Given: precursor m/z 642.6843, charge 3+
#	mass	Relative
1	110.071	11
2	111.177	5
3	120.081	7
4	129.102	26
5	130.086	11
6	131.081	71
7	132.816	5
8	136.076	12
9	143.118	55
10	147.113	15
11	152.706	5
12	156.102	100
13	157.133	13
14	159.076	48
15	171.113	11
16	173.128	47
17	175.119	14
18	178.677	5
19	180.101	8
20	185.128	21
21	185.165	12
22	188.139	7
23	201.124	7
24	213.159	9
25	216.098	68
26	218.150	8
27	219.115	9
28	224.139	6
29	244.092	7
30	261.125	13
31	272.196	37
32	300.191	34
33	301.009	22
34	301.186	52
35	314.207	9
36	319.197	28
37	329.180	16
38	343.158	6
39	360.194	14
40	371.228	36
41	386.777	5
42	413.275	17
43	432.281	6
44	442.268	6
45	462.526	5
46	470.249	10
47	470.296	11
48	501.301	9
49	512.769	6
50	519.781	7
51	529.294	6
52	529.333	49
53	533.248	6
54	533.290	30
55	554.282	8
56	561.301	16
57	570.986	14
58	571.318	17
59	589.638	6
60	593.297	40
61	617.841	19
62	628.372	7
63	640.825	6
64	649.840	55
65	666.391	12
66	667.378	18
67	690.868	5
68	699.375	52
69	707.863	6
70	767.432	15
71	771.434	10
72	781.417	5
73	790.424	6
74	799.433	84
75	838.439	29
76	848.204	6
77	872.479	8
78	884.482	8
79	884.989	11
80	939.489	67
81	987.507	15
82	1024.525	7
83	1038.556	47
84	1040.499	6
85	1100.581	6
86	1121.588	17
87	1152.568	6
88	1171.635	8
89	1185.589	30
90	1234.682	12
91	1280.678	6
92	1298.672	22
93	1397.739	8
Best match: SAGIK(lac)VIM(ox)VTGDHPITAK (90%)
Molecular formula: C84H144N22O27S
Mass error: +1.0 ppm
Cleavages seen: 16 of 17
Observed mass: 1925.031 Da
Residues whose order the peaks leave open: S1-A2
Marked peaks: 110.07 = imm(H), 129.10 = y1-H2O, 130.09 = y1-NH3, 131.08 = a2, 143.12 = GI-CO internal, 147.11 = y1, 159.08 = b2, 171.11 = GI internal, 185.17 = VI-CO internal, 201.12 = y2-NH3, 213.16 = VI internal, 216.10 = b3, 218.15 = y2, 261.13 = IM(ox) internal, 272.20 = K(lac)V-CO internal, 300.19 = K(lac)V internal, 301.19 = y3-H2O, 314.21 = IK(lac) internal, 319.20 = y3, 329.18 = b4, 360.19 = VIM(ox) internal, 371.23 = b7²⁺, 413.28 = IK(lac)V internal, 432.28 = y4, 442.27 = AGIK(lac) internal, 470.25 = y9²⁺, 470.30 = GIK(lac)V internal, 501.30 = a5, 519.78 = y10²⁺, 529.29 = b5, 529.33 = y5, 561.30 = y11-CH4SO²⁺, 570.99 = y15³⁺, 571.32 = y15³⁺ isotope, 593.30 = y11²⁺, 617.84 = y12-CH4SO²⁺, 649.84 = y12²⁺, 666.39 = y6, 667.38 = y13-CH4SO²⁺, 690.87 = y13-NH3²⁺, 699.38 = y13²⁺, 767.43 = y14-CH4SO²⁺, 781.42 = y7, 790.42 = y14-H2O²⁺, 799.43 = y14²⁺, 838.44 = y8, 884.48 = y16²⁺, 884.99 = y16²⁺ isotope, 939.49 = y9, 1038.56 = y10, 1121.59 = y11-CH4SO, 1185.59 = y11, 1234.68 = y12-CH4SO, 1298.67 = y12, 1397.74 = y13

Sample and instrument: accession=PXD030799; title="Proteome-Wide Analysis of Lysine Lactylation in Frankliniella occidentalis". The origin of the sample is Frankliniella sp. BIOUG14947-G11. The sample: material: whole insect; extract: anti-lactyllysine immunoaffinity enrichment. Protein digestion was performed with trypsin. The mass spectrometer used was Q Exactive HF, with HCD as the fragmentation method.